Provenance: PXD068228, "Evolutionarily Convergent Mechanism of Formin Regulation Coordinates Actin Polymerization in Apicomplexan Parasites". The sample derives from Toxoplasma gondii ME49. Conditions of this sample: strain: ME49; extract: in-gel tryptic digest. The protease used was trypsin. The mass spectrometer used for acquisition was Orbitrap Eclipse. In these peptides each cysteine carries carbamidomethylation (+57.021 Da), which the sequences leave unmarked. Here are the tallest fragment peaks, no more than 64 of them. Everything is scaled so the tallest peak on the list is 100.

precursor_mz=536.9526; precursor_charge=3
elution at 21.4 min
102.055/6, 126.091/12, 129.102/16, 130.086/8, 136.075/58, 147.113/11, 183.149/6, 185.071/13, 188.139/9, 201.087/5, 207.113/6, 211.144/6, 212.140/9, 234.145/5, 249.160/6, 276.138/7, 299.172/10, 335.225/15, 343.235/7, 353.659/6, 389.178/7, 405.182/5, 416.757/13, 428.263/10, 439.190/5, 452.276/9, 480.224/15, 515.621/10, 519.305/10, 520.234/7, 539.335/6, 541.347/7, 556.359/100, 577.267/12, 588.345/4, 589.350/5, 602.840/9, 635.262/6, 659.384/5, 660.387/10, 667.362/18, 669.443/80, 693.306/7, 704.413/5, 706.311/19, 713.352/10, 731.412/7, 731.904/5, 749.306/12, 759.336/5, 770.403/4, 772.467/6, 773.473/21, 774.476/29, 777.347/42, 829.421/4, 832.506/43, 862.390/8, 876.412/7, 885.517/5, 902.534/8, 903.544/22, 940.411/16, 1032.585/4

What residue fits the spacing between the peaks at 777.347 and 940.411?
Observed 163.064, residue mass 163.063, matched to tyrosine (Y).

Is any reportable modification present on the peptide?
Yes, modified as follows: oxidation on M1.

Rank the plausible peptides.
M[Oxidation]KETAEAYIGRPVK (99%)

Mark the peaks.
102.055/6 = imm E, 126.091/12 = ?, 129.102/16 = y1-H2O, 130.086/8 = y1-NH3, 136.075/58 = imm Y, 147.113/11 = y1, 183.149/6 = ?, 185.071/13 = ?, 188.139/9 = ?, 201.087/5 = internal AE, 207.113/6 = ?, 211.144/6 = ?, 212.140/9 = b2-CH4SO, 234.145/5 = ?, 249.160/6 = ?, 276.138/7 = b2, 299.172/10 = ?, 335.225/15 = y6 2+, 343.235/7 = y3, 353.659/6 = b6 2+, 389.178/7 = b7 2+, 405.182/5 = b3, 416.757/13 = y7 2+, 428.263/10 = ?, 439.190/5 = ?, 452.276/9 = y8 2+, 480.224/15 = ?, 515.621/10 = prec-CH4SO 3+, 519.305/10 = ?, 520.234/7 = ?, 539.335/6 = y5-NH3, 541.347/7 = ?, 556.359/100 = y5, 577.267/12 = b5, 588.345/4 = ?, 589.350/5 = ?, 602.840/9 = y11 2+, 635.262/6 = ?, 659.384/5 = ?, 660.387/10 = ?, 667.362/18 = y12 2+, 669.443/80 = y6, 693.306/7 = ?, 704.413/5 = ?, 706.311/19 = b6, 713.352/10 = b7-CH4SO, 731.412/7 = y13 2+, 731.904/5 = ?, 749.306/12 = ?, 759.336/5 = b7-H2O, 770.403/4 = ?, 772.467/6 = ?, 773.473/21 = ?, 774.476/29 = ?, 777.347/42 = b7, 829.421/4 = ?, 832.506/43 = y7, 862.390/8 = ?, 876.412/7 = b8-CH4SO, 885.517/5 = ?, 902.534/8 = ?, 903.544/22 = y8, 940.411/16 = b8, 1032.585/4 = y9

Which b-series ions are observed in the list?
b2, b3, b5, b6, b7 and b8.